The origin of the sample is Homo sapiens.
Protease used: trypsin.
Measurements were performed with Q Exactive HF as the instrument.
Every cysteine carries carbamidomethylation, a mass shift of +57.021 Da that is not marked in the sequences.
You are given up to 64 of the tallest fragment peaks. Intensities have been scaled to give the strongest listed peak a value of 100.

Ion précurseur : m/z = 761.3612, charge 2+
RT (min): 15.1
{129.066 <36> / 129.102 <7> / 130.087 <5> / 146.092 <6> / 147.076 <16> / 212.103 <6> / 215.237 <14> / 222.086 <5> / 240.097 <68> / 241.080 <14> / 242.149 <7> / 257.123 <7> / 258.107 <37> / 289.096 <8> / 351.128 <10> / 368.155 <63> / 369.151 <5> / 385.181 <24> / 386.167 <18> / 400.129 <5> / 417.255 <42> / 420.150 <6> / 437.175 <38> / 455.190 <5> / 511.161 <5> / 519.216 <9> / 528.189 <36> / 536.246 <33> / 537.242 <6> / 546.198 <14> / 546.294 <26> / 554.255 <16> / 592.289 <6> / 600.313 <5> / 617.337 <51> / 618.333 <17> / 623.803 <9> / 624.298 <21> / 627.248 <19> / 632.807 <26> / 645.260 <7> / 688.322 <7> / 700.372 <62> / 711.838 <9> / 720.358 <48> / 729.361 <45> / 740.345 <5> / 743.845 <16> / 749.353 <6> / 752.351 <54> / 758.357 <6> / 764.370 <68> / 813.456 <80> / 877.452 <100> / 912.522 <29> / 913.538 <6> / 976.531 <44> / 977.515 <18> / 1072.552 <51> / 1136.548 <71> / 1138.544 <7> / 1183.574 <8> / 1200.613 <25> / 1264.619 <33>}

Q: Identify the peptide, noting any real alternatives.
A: EQQCVIM[Oxidation]AENRK
Certainty: firm, 99%

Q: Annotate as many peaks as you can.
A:
y3	417.255
y4	546.294
y5	617.337
y6	764.370
y7	877.452
y8	976.531
y9	1136.548
y10	1264.619
y10++	632.807
b2	258.107
b3	386.167
b4	546.198
b5	645.260
b6	758.357
b11++	688.322
y1-H2O	129.102
y1-NH3	130.087
y5-NH3	600.313
y6-CH4SO	700.372
y7-CH4SO	813.456
y8-CH4SO	912.522
y9-CH4SO	1072.552
y10-CH4SO	1200.613
y10-H2O++	623.803
y10-NH3++	624.298
b2-H2O	240.097
b2-NH3	241.080
b3-H2O	368.155
b4-H2O	528.189
b5-H2O	627.248
b6-H2O	740.345
precursor-CH4SO++	729.361
precursor-H2O++	752.351
int. QQ	257.123
int. QC	289.096

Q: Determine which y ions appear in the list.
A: y3, y4, y5, y6, y7, y8, y9 and y10.

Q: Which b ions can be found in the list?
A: b2, b3, b4, b5, b6 and b11.